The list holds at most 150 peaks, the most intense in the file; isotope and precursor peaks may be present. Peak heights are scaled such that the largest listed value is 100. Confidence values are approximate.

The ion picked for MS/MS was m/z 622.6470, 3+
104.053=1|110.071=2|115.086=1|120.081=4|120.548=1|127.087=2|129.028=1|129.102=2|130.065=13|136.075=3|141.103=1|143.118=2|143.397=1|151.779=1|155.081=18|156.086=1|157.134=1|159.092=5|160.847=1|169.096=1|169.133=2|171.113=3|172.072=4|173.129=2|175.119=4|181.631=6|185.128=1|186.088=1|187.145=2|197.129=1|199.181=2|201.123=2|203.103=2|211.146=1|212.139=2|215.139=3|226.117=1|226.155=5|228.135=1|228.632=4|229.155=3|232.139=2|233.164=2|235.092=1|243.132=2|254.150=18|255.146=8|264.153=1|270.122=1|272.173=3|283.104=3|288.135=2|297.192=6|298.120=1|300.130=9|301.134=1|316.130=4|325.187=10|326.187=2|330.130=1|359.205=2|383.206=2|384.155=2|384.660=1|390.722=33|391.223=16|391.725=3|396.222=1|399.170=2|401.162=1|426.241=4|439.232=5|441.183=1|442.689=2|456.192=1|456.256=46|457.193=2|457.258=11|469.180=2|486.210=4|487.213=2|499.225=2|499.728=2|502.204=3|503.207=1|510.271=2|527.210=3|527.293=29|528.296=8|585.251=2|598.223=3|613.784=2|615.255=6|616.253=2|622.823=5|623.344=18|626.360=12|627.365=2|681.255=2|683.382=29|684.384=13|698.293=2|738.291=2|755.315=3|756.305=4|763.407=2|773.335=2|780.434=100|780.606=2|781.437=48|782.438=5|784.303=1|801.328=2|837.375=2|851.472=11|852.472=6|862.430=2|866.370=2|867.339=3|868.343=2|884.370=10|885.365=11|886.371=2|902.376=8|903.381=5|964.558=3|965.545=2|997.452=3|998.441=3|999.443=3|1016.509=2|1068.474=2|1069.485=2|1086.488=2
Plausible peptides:
* NGQWEWTLAPGVAPSPR 99%
Modifications: none | Theoretical neutral mass: 1864.9220 Da | Mass error: -1.5 ppm | Matched intensity: 79% | Observed mass: 1864.919 Da | Residues the ladder does not order: N1-G2
Fragment ions:
- 175.119: y(1)
- 272.173: y(2)
- 359.205: y(3)
- 456.256: y(4)
- 228.632: y(4)²⁺
- 527.293: y(5)
- 264.153: y(5)²⁺
- 626.360: y(6)
- 683.382: y(7)
- 780.434: y(8)
- 390.722: y(8)²⁺
- 851.472: y(9)
- 426.241: y(9)²⁺
- 964.558: y(10)
- 172.072: b(2)
- 300.130: b(3)
- 486.210: b(4)
- 615.255: b(5)
- 801.328: b(6)
- 902.376: b(7)
- 1086.488: b(9)
- 255.146: y(2)-NH3
- 439.232: y(4)-NH3
- 510.271: y(5)-NH3
- 763.407: y(8)-NH3
- 283.104: b(3)-NH3
- 469.180: b(4)-NH3
- 598.223: b(5)-NH3
- 784.303: b(6)-NH3
- 884.370: b(7)-H2O
- 885.365: b(7)-NH3
- 997.452: b(8)-H2O
- 998.441: b(8)-NH3
- 1069.485: b(9)-NH3
- 773.335: a(6)
- 127.087: PG-CO internal
- 141.103: AP-CO internal
- 143.118: VA-CO internal
- 155.081: PG internal
- 157.134: LA-CO internal
- 169.096: AP internal
- 171.113: VA internal
- 185.128: LA internal
- 186.088: GQ internal
- 187.145: TL-CO internal
- 197.129: TL-H2O internal
- 215.139: TL internal
- 226.117: APG internal
- 228.135: GVA internal
- 254.150: PGV internal
- 270.122: WT-H2O internal
- 288.135: WT internal
- 298.120: WE-H2O internal
- 316.130: WE internal
- 325.187: APGV internal
- 159.092: immonium W
- 156.086: PG internal M+1
- 301.134: b(3) M+1
- 326.187: APGV internal M+1
- 391.223: y(8)²⁺ M+1
- 391.725: y(8)²⁺ M+2
- 457.258: y(4) M+1
- 487.213: b(4) M+1
- 528.296: y(5) M+1
- 616.253: b(5) M+1
- 627.365: y(6) M+1
- 684.384: y(7) M+1
- 781.437: y(8) M+1
- 782.438: y(8) M+2
- 852.472: y(9) M+1
- 886.371: b(7)-NH3 M+1
- 903.381: b(7) M+1
- 999.443: b(8)-NH3 M+1

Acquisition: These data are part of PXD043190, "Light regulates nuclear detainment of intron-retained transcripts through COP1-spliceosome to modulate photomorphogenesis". This one is from Arabidopsis thaliana. Sample details: genotype: DCS3 overexpression (HA tag); treatment: immunoprecipitation bait DCS3 (HA tag). Digestion protease: trypsin. Acquisition details: instrument Orbitrap Fusion, fragmentation HCD.